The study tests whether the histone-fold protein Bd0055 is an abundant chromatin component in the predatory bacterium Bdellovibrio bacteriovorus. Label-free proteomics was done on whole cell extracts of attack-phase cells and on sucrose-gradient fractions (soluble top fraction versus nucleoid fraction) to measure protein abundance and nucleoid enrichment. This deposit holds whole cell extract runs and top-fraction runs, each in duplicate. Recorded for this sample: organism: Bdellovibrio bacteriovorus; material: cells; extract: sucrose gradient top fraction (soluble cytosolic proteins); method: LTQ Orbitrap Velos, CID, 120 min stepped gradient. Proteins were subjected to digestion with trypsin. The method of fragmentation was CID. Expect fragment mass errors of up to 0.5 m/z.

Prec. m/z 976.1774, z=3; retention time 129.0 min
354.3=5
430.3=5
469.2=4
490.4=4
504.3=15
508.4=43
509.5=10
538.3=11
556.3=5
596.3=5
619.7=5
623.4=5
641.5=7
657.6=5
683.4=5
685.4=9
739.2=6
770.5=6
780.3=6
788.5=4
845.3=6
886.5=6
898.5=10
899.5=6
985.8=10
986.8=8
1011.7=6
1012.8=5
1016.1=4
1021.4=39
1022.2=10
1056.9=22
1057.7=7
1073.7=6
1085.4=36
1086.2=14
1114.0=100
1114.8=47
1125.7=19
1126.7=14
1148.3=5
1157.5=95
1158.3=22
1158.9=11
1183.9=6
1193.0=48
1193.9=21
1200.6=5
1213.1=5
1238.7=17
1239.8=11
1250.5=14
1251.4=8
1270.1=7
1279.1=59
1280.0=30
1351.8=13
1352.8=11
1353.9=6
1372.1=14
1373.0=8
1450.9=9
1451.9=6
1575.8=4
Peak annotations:
ion	m/z
y4	504.3
y5 +H	641.5
y6 +E	770.5
y7 +Q	898.5
y8 +I	1011.7
y9 +N	1125.7
y10 +I	1238.7
y11 +I	1351.8
y12 +V	1450.9
y17 2+	985.8
y18 2+ +A	1021.4
y19 2+ +A	1056.9
y21 2+ +GG	1114.0
y22 2+ +S	1157.5
y23 2+ +A	1193.0
y24 2+ +D	1250.5
y25 2+ +G	1279.1
y27 2+ +GE	1372.1
b11	886.5
b15	1200.6
b18 +LYV	1575.8
b18 2+	788.5
y5-H2O	623.4
y22-H2O 2+	1148.3
b7-H2O	596.3
b8-H2O	683.4
b14 or y20 2+	1085.4
y7 isotope	899.5
y9 isotope	1126.7
y10 isotope	1239.8
y11 isotope	1352.8
y12 isotope	1451.9
Possible peptides:
1. LAGEGDASGGAAAGDLYVIINIQEHPLFK (0.99)
PTMs: none | Error: +7.9 ppm | Intensity explained: 64% | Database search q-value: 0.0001 | Taxon: Bdellovibrio bacteriovorus